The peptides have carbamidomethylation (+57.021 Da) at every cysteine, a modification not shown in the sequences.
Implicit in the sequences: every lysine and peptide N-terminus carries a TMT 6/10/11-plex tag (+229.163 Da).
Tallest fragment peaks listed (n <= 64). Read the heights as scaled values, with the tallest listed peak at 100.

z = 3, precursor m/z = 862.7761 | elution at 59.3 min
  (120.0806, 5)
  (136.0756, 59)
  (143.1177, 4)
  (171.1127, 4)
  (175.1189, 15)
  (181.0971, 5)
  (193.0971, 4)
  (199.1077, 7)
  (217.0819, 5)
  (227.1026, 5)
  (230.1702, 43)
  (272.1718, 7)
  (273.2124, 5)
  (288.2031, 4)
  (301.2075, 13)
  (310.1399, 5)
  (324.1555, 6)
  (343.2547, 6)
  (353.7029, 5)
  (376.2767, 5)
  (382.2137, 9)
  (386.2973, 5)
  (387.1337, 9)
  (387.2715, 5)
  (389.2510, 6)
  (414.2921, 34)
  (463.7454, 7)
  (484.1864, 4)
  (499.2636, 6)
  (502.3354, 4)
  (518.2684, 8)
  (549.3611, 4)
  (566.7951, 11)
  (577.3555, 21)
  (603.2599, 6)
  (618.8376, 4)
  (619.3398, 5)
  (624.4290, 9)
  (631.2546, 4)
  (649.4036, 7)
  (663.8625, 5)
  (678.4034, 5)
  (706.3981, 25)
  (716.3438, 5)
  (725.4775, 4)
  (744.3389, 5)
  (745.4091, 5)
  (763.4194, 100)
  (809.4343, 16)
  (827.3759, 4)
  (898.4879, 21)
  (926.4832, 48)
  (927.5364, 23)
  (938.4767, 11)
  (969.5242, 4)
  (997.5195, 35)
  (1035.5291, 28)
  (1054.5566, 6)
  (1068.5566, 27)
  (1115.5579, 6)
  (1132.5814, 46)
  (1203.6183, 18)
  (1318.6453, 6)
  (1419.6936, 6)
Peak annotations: immonium F at 120.0806 | immonium Y at 136.0756 | internal-AV-28 at 143.1177 | internal-AV at 171.1127 | y(1) at 175.1189 | internal-PE-28 at 199.1077 | internal-TD at 217.0819 | internal-PE at 227.1026 | intact tag at 230.1702 | a(1) at 273.2124 | y(2) at 288.2031 | b(1) at 301.2075 | internal-PPE at 324.1555 | a(2) at 386.2973 | internal-PEC at 387.1337 | y(3) at 389.2510 | b(2) at 414.2921 | internal-PPEC at 484.1864 | y(4) at 502.3354 | y(8)(2+) at 518.2684 | a(3) at 549.3611 | y(9)(2+) at 566.7951 | b(3) at 577.3555 | internal-PPECF at 631.2546 | y(5) at 649.4036 | a(4) at 678.4034 | b(4) at 706.3981 | internal-PPECFL at 744.3389 | b(5)-18 at 745.4091 | b(5) at 763.4194 | y(6) at 809.4343 | a(6) at 898.4879 | b(6) at 926.4832 | y(7) at 938.4767 | a(7) at 969.5242 | b(7) at 997.5195 | y(8) at 1035.5291 | b(8) at 1068.5566 | y(9)-17 at 1115.5579 | y(9) at 1132.5814 | y(10) at 1203.6183 | y(11) at 1318.6453 | y(12) at 1419.6936
Hits:
1) ALYEGYAAVTDAPPECFLTLR: 99%
Mods: only the fixed ones
Share of listed intensity explained: 84%
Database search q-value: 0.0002
Order taken from the database: none

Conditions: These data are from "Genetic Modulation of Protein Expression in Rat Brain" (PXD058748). The sample material stems from Rattus norvegicus. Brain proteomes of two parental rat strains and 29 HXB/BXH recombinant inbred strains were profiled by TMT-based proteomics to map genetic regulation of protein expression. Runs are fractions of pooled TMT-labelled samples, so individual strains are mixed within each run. Conditions of this sample: material: whole brain. Digestion of the proteins employed trypsin. Mass spectrometer Orbitrap Fusion, fragmentation HCD.